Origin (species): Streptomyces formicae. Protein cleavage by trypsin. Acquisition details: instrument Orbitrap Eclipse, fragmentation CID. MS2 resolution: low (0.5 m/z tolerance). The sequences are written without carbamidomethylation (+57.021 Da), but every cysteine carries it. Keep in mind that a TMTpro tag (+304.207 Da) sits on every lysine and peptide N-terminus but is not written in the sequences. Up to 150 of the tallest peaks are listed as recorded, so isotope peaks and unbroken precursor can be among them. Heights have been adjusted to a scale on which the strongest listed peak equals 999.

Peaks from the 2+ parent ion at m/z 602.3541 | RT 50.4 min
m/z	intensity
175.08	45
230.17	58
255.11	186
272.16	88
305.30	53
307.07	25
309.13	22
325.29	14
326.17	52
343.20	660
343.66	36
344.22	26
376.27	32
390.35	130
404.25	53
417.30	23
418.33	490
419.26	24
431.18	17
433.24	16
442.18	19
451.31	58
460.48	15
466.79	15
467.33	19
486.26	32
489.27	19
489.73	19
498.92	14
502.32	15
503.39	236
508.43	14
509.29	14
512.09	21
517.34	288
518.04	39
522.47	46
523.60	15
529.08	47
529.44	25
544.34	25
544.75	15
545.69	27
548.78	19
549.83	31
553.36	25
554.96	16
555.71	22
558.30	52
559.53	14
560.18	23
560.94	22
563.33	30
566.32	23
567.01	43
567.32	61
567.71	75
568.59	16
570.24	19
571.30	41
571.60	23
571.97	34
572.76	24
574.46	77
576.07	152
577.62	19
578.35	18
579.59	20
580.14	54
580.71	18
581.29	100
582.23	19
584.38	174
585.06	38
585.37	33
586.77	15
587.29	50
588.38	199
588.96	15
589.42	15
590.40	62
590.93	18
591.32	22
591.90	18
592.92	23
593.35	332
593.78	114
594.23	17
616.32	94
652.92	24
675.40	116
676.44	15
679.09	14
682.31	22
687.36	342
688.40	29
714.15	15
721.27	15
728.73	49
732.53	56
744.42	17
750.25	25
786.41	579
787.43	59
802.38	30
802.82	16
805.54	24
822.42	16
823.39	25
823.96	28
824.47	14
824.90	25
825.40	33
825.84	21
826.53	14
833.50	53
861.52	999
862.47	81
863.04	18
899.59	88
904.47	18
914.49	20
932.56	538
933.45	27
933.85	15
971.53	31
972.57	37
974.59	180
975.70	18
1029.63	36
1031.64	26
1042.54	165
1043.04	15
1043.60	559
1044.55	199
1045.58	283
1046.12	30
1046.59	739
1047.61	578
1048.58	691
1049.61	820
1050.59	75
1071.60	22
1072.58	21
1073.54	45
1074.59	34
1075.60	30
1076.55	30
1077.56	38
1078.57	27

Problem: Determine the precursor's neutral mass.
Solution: 1202.694 Da, from (m/z − 1.00728) × 2.

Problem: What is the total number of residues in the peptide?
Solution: 9 amino acid residues.

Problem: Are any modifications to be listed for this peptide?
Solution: No, nothing to report.

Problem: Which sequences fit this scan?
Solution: LVASGEAPR
Assignment confidence: 99%

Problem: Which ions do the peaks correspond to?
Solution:
- y1, 175.08
- y2-17, 255.11
- y2, 272.16
- y3-17, 326.17
- y3, 343.20
- a1, 390.35
- b1, 418.33
- b1+i, 419.26
- b2, 517.34
- b3, 588.38
- precursor-18^2, 593.35
- y6, 616.32
- b4, 675.40
- b4+i, 676.44
- y7, 687.36
- y7+i, 688.40
- b5, 732.53
- y8, 786.41
- y8+i, 787.43
- b6, 861.52
- b6+i, 862.47
- b7, 932.56
- b7+i, 933.45
- b8, 1029.63

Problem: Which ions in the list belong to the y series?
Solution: y1, y2, y3, y6, y7 and y8.

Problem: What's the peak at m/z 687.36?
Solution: At m/z 687.36 the ion is y7, which denotes the last 7 residues (ASGEAPR), charge 1+.

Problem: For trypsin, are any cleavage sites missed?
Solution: No missed cleavages.